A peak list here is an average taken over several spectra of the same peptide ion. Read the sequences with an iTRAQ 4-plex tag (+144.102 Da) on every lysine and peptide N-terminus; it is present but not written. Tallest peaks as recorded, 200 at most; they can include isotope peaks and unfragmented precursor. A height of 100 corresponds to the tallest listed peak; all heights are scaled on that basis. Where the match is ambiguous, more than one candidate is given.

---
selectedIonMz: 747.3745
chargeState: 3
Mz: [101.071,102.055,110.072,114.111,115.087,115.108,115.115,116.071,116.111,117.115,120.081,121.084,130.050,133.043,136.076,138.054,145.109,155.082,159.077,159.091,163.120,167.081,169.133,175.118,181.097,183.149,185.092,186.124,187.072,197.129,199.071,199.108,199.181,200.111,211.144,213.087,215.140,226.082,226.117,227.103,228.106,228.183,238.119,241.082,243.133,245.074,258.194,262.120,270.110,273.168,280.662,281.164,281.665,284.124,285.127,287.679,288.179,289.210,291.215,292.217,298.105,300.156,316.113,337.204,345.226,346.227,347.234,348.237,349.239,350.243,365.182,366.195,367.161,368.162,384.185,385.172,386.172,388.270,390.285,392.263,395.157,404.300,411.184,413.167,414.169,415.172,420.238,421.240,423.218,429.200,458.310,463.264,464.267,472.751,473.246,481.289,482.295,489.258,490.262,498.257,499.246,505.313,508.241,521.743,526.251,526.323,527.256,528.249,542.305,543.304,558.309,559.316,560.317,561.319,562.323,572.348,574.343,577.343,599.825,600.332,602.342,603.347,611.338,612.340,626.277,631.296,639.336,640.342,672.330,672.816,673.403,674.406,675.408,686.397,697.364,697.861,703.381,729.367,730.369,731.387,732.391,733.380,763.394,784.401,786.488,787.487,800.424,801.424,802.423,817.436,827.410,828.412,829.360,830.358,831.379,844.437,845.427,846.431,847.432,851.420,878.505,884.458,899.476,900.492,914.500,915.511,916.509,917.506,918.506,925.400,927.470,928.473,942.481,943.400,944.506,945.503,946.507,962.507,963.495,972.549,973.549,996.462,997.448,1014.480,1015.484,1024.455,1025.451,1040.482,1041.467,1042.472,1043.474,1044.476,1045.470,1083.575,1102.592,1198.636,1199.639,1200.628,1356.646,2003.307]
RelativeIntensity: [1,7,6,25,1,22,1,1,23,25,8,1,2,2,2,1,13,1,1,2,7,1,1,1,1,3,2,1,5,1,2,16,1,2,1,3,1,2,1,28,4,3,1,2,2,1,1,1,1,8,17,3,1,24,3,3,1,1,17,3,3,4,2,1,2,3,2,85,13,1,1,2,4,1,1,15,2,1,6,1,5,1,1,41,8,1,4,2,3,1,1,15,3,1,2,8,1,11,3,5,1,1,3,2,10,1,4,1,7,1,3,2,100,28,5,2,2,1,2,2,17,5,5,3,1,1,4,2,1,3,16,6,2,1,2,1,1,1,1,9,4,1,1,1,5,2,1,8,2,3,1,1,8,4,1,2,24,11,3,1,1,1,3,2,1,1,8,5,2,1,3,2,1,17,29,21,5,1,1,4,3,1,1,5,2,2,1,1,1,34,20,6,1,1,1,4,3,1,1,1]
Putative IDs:
1. QFS(+79.97)LENVPEGELLPDGK [very high, 99%]
Modifications: phosphorylation on S3
Elemental formula: C91[13C]6H155N22[15N]2O34P
Calculated mass: 2239.1017 Da
Explained intensity: 77%
Bond coverage: 12 of 16
Protein match: NEDD4-binding protein 1 (N4bp1, Q6A037)
Matched peaks: 101.071 is imm. Q; 102.055 is imm. E; 114.111 is reporter ion; 115.108 is reporter ion; 115.115 is reporter ion; 116.111 is reporter ion; 117.115 is reporter ion; 120.081 is imm. F; 121.084 is imm. F 13C; 145.109 is whole tag; 159.077 is internal EG-CO; 169.133 is internal VP-CO; 183.149 is internal LP-CO; 185.092 is internal PD-CO; 187.072 is internal EG; 197.129 is internal VP; 199.108 is internal PE-CO; 200.111 is internal PE-CO 13C; 211.144 is internal LP; 213.087 is internal PD; 215.140 is internal LE-CO; 227.103 is internal PE; 228.106 is internal PE 13C; 243.133 is internal LE; 270.110 is internal PDG; 273.168 is b1; 280.662 is y4 2+; 281.164 is y4 2+ 13C; 281.665 is y4 2+ 13C2; 284.124 is internal PEG; 285.127 is internal PEG 13C; 291.215 is y1; 292.217 is y1 13C; 298.105 is internal EGE-H2O; 300.156 is internal GEL; 316.113 is internal EGE; 337.204 is y5 2+; 348.237 is y2; 349.239 is y2 13C; 350.243 is y2 13C2; 413.167 is internal PEGE; 414.169 is internal PEGE 13C; 415.172 is internal PEGE 13C2; 420.238 is b2; 421.240 is b2 13C; 429.200 is internal EGEL; 463.264 is y3; 464.267 is y3 13C; 489.258 is b3-H3PO4; 490.262 is b3-H3PO4 13C; 526.251 is internal PEGEL; 527.256 is internal PEGEL 13C; 542.305 is y4-H2O; 543.304 is y4-H2O 13C; 560.317 is y4; 561.319 is y4 13C; 562.323 is y4 13C2; 599.825 is y10 2+; 600.332 is y10 2+ 13C; 602.342 is b4-H3PO4; 603.347 is b4-H3PO4 13C; 639.336 is internal PEGELL; 640.342 is internal PEGELL 13C; 673.403 is y5; 674.406 is y5 13C; 675.408 is y5 13C2; 731.387 is b5-H3PO4; 732.391 is b5-H3PO4 13C; 786.488 is y6; 787.487 is y6 13C; 829.360 is b5; 830.358 is b5 13C; 845.427 is b6-H3PO4; 846.431 is b6-H3PO4 13C; 847.432 is b6-H3PO4 13C2; 925.400 is b6-H2O; 943.400 is b6; 972.549 is y8; 973.549 is y8 13C; 1014.480 is a7; 1015.484 is a7 13C; 1024.455 is b7-H2O; 1025.451 is b7-H2O 13C; 1042.472 is b7; 1043.474 is b7 13C; 1044.476 is b7 13C2; 1045.470 is b7 13C3; 1083.575 is y9-H2O; 1198.636 is y10; 1199.639 is y10 13C; 1200.628 is y10 13C2; 1356.646 is b11-H3PO4

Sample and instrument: Material from Mus musculus was analysed. MS/MS fragmentation: HCD.